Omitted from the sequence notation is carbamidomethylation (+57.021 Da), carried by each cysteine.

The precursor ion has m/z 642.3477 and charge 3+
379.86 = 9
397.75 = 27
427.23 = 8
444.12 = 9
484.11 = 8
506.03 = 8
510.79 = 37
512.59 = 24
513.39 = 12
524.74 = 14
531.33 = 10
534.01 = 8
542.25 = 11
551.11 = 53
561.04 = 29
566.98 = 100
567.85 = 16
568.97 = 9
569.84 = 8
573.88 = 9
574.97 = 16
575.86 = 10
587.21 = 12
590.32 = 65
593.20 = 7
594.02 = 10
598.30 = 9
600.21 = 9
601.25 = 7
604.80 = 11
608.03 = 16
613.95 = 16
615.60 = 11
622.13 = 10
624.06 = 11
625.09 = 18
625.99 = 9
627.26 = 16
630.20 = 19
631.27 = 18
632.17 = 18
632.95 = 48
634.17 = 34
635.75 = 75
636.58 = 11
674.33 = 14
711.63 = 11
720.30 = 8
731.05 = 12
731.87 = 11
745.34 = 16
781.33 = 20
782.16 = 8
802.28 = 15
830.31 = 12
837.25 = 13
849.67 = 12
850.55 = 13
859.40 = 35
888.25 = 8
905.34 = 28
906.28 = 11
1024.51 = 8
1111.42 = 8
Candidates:
1. LIHVQKWN(deam)GQETTLTR (prob. 0.25)
2. LIHVQ(deam)KWNGQETTLTR (prob. 0.10)
Ion assignments (first sequence): 720.30 -> y6; 781.33 -> y13^2; 566.98 -> y14^3; 551.11 -> b14^3; 510.79 -> y9^2 or b8^2; 905.34 -> y8 or b7

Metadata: Enzyme used for proteolysis: trypsin. For these spectra the fragmentation method was CID. The fragment scans are low resolution (about ±0.5 m/z).